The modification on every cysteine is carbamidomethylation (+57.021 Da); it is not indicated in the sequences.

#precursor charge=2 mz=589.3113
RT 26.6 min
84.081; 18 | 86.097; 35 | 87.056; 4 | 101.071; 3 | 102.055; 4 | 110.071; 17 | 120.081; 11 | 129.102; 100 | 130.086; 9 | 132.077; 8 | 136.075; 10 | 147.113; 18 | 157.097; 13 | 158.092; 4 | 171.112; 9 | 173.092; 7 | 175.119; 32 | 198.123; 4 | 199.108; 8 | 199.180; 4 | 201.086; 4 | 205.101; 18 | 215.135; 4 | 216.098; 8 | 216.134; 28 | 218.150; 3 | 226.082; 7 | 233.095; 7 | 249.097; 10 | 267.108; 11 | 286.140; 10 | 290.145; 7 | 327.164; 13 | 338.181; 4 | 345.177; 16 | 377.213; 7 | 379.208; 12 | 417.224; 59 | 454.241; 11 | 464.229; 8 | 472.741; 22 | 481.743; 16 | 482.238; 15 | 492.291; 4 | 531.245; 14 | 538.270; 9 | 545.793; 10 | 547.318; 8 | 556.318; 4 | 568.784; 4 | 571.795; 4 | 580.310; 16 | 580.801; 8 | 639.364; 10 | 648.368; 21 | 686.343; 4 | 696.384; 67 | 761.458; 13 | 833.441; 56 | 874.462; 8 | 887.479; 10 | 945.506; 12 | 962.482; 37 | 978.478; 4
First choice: SKEHGFLGFR [0.99]
Theoretical neutral mass: 1176.6040 Da | Backbone bonds with an ion: 8 of 9 | Neutral mass: 1176.608 Da | Stretches of unproven order: G8-F9
Ions assigned: 175.119 (y1), 379.208 (y3), 492.291 (y4), 639.364 (y5), 696.384 (y6), 833.441 (y7), 417.224 (y7++), 962.482 (y8), 481.743 (y8++), 545.793 (y9++), 216.134 (b2), 345.177 (b3), 482.238 (b4), 158.092 (y1-NH3), 472.741 (y8-H2O++), 198.123 (b2-H2O), 199.108 (b2-NH3), 327.164 (b3-H2O), 464.229 (b4-H2O), 454.241 (a4), 580.310 (precursor-H2O++), 580.801 (precursor-NH3++), 171.112 (internal-LG), 249.097 (internal-EH-H2O), 267.108 (internal-EH), 84.081 (imm K-NH3), 86.097 (imm L/I), 102.055 (imm E), 110.071 (imm H), 120.081 (imm F)

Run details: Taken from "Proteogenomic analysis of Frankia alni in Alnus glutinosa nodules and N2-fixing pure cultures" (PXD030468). The sample was digested using trypsin. These spectra were measured on Q Exactive HF.